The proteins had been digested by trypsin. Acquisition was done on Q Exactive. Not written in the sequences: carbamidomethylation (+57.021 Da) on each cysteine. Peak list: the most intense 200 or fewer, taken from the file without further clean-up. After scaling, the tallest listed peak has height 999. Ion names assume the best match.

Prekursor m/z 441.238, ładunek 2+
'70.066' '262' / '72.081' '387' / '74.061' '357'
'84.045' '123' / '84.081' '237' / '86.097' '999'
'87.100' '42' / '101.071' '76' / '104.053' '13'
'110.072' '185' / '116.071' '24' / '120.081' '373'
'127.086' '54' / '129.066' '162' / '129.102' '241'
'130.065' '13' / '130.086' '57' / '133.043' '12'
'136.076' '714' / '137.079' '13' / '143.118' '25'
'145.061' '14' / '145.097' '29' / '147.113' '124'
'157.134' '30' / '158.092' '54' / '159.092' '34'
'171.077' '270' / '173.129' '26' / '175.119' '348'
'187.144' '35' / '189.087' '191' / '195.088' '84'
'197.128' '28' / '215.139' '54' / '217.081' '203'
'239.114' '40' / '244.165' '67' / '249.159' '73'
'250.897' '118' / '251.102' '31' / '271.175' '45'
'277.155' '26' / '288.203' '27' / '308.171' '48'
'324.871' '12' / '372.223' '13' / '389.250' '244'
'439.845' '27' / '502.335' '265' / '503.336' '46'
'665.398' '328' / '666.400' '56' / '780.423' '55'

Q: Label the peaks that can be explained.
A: y1 +R = 175.119 | y2 +L = 288.203 | y3 +T = 389.250 | y4 +L = 502.335 | y5 +Y = 665.398 | y6 +D = 780.423 | b2 +TD = 217.081 | y1-17 = 158.092 | y2-17 = 271.175 | y3-17 = 372.223 | a1 = 74.061 | a2 = 189.087 | int LT-28 = 187.144 | int LT-18 = 197.128 | int LT = 215.139 | int YL-28 = 249.159 | int YL = 277.155 | imm. L/I = 86.097 | imm. Y = 136.076 | imm. L/I+i = 87.100 | imm. Y+i = 137.079 | y4+i = 503.336 | y5+i = 666.400

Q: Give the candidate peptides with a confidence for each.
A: TDYLTLR
Confidence in the match: 99%

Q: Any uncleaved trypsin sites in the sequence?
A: None.

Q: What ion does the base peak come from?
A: mz=86.097; ion=imm. L/I; description=the immonium ion of leucine or isoleucine

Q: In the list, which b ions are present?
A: b2.